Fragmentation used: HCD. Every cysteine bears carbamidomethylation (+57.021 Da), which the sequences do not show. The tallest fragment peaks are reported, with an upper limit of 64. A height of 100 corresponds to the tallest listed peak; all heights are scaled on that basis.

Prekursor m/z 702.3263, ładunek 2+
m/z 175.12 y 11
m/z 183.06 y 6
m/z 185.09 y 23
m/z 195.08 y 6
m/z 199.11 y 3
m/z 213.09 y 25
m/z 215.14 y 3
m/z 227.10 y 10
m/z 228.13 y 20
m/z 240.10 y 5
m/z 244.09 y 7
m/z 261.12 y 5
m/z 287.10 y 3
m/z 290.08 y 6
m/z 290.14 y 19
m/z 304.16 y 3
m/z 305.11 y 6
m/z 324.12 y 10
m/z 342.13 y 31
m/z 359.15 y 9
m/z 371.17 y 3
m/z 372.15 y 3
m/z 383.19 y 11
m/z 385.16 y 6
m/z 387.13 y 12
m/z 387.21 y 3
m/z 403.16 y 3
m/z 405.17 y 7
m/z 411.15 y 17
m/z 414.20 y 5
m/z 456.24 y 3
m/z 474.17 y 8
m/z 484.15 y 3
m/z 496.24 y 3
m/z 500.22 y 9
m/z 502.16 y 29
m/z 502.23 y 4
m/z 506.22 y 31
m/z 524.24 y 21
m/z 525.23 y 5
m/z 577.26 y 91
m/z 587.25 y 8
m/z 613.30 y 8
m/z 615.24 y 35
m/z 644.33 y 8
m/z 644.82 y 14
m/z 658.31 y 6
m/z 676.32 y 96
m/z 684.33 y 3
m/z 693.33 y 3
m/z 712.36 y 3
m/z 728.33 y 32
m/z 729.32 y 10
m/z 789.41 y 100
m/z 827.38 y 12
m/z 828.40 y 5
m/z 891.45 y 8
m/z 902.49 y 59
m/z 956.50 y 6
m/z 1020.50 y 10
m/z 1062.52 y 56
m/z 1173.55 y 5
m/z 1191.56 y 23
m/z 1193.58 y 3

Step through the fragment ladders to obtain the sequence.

For precursor m/z 702.3263 and charge 2+: neutral mass 1402.638 Da.

y series, reading in from the C-terminus, initial value water plus a proton (19.018):
y2 290.14: +271.12 = maybe D + R; order not shown
y3 405.17: +115.03 = D
y4 506.22: +101.05 = T
y5 577.26: +71.04 = A
y6 676.32: +99.06 = V
y7 789.41: +113.09 = L/I
y8 902.49: +113.08 = L/I
y9 1062.52: +160.03 = C(+57.02)
y10 1191.56: +129.04 = E
Remainder from the last y ion to MH+: 212.09 = maybe D + P; order not shown

Series: b; read from: N-terminus; start: a proton (1.007):
b2 213.09: +212.08 = maybe D + P; order not shown
b3 342.13: +129.04 = E
b4 502.16: +160.03 = C(+57.02)
b5 615.24: +113.08 = L/I
b6 728.33: +113.09 = L/I

These steps get as far as <212.08>ECLLVATD<271.12>, leaving the gaps open. L = Leu or Ile.

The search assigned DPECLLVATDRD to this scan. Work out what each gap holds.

212.08: DP, 212.080 by calculation
271.12: RD, 271.128 by calculation
Total: 1402.640 Da calculated, 1402.638 Da from the precursor.

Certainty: 99%
Fragment matches: 185.09 a2 | 195.08 b2-18 | 199.11 int PE-28 | 213.09 b2 | 227.10 int PE | 290.08 int EC | 290.14 y2 | 324.12 b3-18 | 342.13 b3 | 385.16 int ECL-18 | 387.13 int PEC | 403.16 int ECL | 405.17 y3 | 474.17 a4 | 484.15 b4-18 | 500.22 int PECL | 502.16 b4 | 506.22 y4 | 577.26 y5 | 587.25 a5 | 613.30 int PECLL | 615.24 b5 | 644.82 y11^2 | 658.31 y6-18 | 676.32 y6 | 712.36 int PECLLV | 728.33 b6 | 789.41 y7 | 902.49 y8 | 1062.52 y9 | 1173.55 y10-18 | 1191.56 y10